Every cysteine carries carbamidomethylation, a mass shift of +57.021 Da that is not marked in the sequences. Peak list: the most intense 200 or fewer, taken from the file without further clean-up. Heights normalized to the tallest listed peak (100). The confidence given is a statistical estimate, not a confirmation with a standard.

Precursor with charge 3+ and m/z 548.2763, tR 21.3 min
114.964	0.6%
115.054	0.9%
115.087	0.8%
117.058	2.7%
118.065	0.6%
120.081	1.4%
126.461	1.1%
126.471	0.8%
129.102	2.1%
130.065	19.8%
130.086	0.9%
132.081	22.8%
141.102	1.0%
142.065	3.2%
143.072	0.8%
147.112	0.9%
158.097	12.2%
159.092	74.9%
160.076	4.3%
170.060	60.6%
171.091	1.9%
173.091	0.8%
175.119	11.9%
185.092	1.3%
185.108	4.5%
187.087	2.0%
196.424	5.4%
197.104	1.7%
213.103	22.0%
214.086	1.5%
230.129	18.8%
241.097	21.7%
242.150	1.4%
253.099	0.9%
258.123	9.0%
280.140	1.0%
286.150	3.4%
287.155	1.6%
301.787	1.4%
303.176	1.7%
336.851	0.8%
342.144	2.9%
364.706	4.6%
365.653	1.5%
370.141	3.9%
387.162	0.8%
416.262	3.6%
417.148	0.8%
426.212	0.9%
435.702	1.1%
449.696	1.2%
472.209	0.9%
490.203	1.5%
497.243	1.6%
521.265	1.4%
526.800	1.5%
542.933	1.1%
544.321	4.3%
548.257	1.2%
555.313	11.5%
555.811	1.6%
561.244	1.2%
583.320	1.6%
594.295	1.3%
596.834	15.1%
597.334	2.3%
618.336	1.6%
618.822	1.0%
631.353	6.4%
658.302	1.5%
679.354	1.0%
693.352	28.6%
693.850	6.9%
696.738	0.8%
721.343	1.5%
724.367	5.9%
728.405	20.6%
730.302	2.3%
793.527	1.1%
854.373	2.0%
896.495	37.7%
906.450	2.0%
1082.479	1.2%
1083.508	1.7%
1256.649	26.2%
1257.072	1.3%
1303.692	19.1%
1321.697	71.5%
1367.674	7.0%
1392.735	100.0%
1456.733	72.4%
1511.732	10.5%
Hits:
1. WAEM(ox)GRPAPSQLQR [secure, 99%]
Modified residues: oxidation on M4
Molecular formula: C70H111N23O21S
Calculated monoisotopic mass: 1641.8046 Da
Bonds covered: 12 of 13
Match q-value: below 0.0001
Source protein: Uncharacterized protein (SMACR_06414, A0A8S8ZIA6)
Residues: 14-27
Precursor neutral mass: 1641.807 Da
Annotation:
y1 +R: 175.119
y2 +Q: 303.176
y3 +L: 416.262
y4 +Q: 544.321
y5 +S: 631.353
y6 +P: 728.405
y6^2: 364.706
y8 +PA: 896.495
y9^2 +R: 526.800
y10^2 +G: 555.313
y11 +M(ox): 1256.649
y12^2 +E: 693.352
y13 +A: 1456.733
b2 +WA: 258.123
y2-NH3: 286.150
y12-CH4SO: 1321.697
y12-H2O: 1367.674
y13-CH4SO: 1392.735
b6-NH3: 730.302
b6-NH3^2: 365.653
b8-NH3^2: 449.696
b10-NH3: 1082.479
a2: 230.129
internal-PS: 185.092
internal-QL: 242.150
immonium W: 159.092
y10^2 M+1: 555.811
y12^2 M+1: 693.850

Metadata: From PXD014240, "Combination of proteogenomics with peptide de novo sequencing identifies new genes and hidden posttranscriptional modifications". The sample was sourced from Sordaria macrospora. Enzymatic digestion was performed using trypsin.